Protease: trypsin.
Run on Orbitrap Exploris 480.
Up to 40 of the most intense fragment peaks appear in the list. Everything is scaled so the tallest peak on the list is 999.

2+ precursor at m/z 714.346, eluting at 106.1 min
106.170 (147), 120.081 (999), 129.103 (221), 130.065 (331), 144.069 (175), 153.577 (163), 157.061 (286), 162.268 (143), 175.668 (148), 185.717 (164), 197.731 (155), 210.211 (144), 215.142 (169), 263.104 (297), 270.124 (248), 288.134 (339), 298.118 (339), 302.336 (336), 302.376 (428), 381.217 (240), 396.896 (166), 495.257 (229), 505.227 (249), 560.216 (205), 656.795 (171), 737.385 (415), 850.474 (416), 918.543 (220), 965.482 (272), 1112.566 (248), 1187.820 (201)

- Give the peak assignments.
  y3 381.22, y4 495.26, y6 737.39, y7 850.47, y8 965.48, y9 1112.57, y1-H2O 129.10, b2-H2O 298.12, b4-H2O 560.22, a2 288.13, internal-FD 263.10, internal-FDIE 505.23, imm F 120.08

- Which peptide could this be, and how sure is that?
  EWFDIELNFSK
Certainty: 99%

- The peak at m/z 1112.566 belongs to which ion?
  The identity of the m/z 1112.566 peak is y9: the last 9 residues (FDIELNFSK), charge 1+.

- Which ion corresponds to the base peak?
  mz=120.081; ion=imm F; description=the immonium ion of phenylalanine

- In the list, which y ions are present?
  y3, y4, y6, y7, y8 and y9.

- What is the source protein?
  Dolichyl-phosphate-mannose--protein mannosyltransferase 4 (PMT4, P46971), residues 752 to 762.